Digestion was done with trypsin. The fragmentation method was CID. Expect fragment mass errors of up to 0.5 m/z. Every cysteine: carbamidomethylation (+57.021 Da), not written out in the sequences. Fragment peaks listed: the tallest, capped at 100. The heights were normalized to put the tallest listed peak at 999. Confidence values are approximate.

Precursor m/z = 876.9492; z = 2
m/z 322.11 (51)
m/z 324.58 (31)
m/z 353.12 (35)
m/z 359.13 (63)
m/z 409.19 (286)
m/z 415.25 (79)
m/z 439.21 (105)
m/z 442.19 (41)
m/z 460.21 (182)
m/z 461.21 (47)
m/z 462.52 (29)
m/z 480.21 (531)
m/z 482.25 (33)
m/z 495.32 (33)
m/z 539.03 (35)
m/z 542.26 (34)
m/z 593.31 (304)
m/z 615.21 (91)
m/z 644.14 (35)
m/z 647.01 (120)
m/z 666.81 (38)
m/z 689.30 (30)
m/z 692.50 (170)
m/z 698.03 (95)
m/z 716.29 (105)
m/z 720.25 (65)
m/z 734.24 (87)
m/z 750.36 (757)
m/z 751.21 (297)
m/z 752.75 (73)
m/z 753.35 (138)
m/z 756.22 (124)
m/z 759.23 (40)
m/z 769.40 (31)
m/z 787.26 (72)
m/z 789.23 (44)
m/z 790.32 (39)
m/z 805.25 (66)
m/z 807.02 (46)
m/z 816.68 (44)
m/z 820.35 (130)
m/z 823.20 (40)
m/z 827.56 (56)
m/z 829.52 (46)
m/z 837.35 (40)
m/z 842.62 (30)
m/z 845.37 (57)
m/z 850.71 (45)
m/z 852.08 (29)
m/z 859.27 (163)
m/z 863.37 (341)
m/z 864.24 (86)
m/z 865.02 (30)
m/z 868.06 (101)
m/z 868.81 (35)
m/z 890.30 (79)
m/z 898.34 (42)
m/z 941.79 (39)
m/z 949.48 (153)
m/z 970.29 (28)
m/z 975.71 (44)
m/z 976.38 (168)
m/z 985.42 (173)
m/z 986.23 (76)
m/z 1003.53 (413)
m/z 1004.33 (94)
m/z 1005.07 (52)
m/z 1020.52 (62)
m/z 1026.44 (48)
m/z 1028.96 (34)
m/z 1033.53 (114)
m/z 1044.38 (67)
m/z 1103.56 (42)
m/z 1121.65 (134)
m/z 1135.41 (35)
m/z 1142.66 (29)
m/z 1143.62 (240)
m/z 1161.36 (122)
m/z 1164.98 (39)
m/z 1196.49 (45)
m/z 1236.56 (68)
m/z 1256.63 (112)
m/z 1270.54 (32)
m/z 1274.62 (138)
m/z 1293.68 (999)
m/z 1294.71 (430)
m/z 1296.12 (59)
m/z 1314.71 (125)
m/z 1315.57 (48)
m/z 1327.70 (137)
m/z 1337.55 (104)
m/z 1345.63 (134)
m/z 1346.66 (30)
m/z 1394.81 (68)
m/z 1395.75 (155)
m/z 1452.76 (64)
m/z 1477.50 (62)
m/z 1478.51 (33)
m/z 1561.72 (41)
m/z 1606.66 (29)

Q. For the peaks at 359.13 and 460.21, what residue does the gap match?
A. The gap equals 101.08 and corresponds to threonine (T), which has a residue mass of 101.05.

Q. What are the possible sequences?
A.
1. MVQTPYGIIPDVYEK - almost certain, 99%

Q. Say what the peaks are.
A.
439.21: y3
750.36: y6
863.37: y7
1033.53: y9
1293.68: y11
1394.81: y12
698.03: y12(2+)
359.13: b3
460.21: b4
720.25: b6
890.30: b8
1003.53: b9
1314.71: b12
1606.66: b14
845.37: y7-H2O
442.19: b4-H2O
985.42: b9-H2O
868.06: precursor-H2O(2+)
461.21: b4 13C
751.21: y6 13C
864.24: y7 13C
986.23: b9-H2O 13C
1294.71: y11 13C
1315.57: b12 13C

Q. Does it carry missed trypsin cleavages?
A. Zero.

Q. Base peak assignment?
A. The ion y11 accounts for m/z 1293.68: the last 11 residues (PYGIIPDVYEK), charge 1+.

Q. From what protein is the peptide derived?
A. Dual specificity protein phosphatase 14 (Dusp14, Q9JLY7), residues 173 to 187.

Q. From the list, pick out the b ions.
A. b3, b4, b6, b8, b9, b12 and b14.